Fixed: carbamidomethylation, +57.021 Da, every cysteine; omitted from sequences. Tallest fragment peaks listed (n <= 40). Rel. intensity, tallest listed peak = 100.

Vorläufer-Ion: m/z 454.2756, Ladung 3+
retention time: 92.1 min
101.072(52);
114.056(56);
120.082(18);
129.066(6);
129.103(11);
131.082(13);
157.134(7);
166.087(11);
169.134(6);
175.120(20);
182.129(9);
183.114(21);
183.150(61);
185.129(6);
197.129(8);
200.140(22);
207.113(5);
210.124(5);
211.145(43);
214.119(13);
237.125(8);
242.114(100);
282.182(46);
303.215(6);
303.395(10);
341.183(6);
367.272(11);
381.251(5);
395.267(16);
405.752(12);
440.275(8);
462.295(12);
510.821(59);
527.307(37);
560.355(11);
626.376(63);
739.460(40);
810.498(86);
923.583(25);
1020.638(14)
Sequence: (ac)-AQVPLAIVSHKR
Probability correct: 99%
Other candidates: none found
PTMs: acetylation on the N-terminus | Theoretical neutral mass: 1359.7987 Da | Bonds covered: 11 of 11 | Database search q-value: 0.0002 | From protein: NADH dehydrogenase [ubiquinone] 1 beta subcomplex subunit 9 (ND-B22, Q9VJZ4) | Position in protein: 2-13 | Organism: Drosophila melanogaster
Fragment matches: Imm-Q at 101.072; b1 at 114.056; internal LA-CO at 157.134; internal VP-CO at 169.134; y1 at 175.120; internal PL-CO at 183.150; internal LA at 185.129; internal VP at 197.129; internal PL at 211.145; a2 at 214.119; b2 at 242.114; internal PLA at 282.182; y2 at 303.215; b3 at 341.183; internal VPLA at 381.251; internal PLAI at 395.267; y7++ at 405.752; y3 at 440.275; y8++ at 462.295; y9++ at 510.821; y4 at 527.307; y10++ at 560.355; y5 at 626.376; y6 at 739.460; y7 at 810.498; y8 at 923.583; y9 at 1020.638

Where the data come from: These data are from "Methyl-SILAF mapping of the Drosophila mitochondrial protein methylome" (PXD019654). Sample from Drosophila melanogaster. For digestion, trypsin was used. Fragmentation was done with HCD.